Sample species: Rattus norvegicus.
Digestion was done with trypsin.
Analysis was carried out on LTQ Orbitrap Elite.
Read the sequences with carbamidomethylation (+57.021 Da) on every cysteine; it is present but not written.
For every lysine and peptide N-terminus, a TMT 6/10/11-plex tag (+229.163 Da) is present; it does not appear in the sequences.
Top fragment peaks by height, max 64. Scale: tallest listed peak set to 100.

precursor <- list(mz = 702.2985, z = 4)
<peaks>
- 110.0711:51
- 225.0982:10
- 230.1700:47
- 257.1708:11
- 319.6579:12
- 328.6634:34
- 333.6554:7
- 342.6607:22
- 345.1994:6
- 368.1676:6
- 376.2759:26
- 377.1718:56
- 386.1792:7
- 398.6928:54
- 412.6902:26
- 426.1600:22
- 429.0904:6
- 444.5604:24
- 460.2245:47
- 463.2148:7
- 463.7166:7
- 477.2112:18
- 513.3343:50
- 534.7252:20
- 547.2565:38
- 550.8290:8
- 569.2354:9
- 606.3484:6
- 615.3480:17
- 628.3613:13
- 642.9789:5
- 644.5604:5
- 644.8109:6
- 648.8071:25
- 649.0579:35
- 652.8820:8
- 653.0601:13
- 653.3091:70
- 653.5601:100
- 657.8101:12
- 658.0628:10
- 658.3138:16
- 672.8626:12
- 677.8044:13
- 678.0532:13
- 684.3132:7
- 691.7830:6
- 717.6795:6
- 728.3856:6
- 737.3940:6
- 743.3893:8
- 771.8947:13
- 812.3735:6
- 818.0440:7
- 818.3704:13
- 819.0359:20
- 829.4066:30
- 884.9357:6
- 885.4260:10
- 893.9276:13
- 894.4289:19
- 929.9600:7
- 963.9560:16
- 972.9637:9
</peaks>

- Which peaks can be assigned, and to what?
  376.2759: y1, 513.3343: y2, 257.1708: y2^2, 628.3613: y3, 743.3893: y4, 550.8290: y5^2, 615.3480: y6^2, 672.8626: y7^2, 345.1994: b1, 460.2245: b2, 547.2565: b3, 684.3132: b4, 342.6607: b4^2, 426.1600: b5^2, 606.3484: y6-H2O^2, 771.8947: y9-H3PO4^2, 812.3735: y9-NH3^2, 829.4066: y10-H3PO4^2, 893.9276: y11-H3PO4^2, 333.6554: b4-H2O^2, 377.1718: b5-H3PO4^2, 412.6902: b6-H3PO4^2, 477.2112: b7-H3PO4^2, 534.7252: b8-H3PO4^2, 677.8044: precursor-H3PO4^4, 225.0982: int(SH), 110.0711: H immonium, 230.1700: intact tag, 678.0532: precursor-H3PO4^4 M+1, 894.4289: y11-H3PO4^2 M+1

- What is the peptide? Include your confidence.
  * DDSHS[Phospho]AEDS[Phospho]EDEKDDHK - confident, 99%

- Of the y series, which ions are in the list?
  y1, y2, y3, y4, y5, y6 and y7.

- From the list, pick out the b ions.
  b1, b2, b3, b4 and b5.

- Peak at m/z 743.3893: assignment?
  The signal at m/z 743.3893 corresponds to y4, namely the last 4 residues (DDHK), charge 1+.